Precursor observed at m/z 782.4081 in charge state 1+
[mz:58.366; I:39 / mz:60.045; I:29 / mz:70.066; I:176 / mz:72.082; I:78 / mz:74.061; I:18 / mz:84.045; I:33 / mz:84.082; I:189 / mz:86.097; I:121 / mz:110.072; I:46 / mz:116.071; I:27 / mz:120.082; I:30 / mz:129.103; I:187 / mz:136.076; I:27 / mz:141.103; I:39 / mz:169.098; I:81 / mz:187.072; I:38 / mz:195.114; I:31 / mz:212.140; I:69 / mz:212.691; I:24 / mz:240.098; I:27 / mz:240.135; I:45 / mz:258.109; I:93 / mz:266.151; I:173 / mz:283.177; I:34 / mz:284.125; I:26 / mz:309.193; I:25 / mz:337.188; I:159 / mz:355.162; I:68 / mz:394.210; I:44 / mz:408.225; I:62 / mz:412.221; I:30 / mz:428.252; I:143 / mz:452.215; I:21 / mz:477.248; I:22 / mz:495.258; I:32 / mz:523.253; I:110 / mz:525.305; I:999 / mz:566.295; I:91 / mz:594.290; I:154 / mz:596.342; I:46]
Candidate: GEAPPAAGL
Conf.: very strong, 99%
Formula: C34H55N9O12
Calculated monoisotopic mass: 781.3970 Da
Precursor mass error: +4.9 ppm
Explained intensity: 73%
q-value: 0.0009
Protein: RNA exonuclease 1 homolog (REXO1, Q8N1G1)
Residues: 46-54
Residues whose order the peaks leave open: G1-E2, G8-L9
Matched peaks:
ion	m/z
imm P	70.066
imm E-18	84.045
imm L/I	86.097
int. AP-28	141.103
int. AP	169.098
b2	187.072
int. PP	195.114
int. PAA	240.135
b3	258.109
int. APP	266.151
int. APPA	337.188
b4	355.162
int. PPAAG	394.210
y5	428.252
b5	452.215
a6	495.258
b6	523.253
y6	525.305
a7	566.295
b7	594.290
y7	596.342

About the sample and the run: The sample under study is from Homo sapiens. Sample conditions: strain: HAP1; material: cultured cells; extract: HLA class I immunopeptides (W6/32 immunoprecipitation). Sample preparation did not include digestion with a protease. The fragmentation method was HCD, and the measurements were made on Q Exactive HF.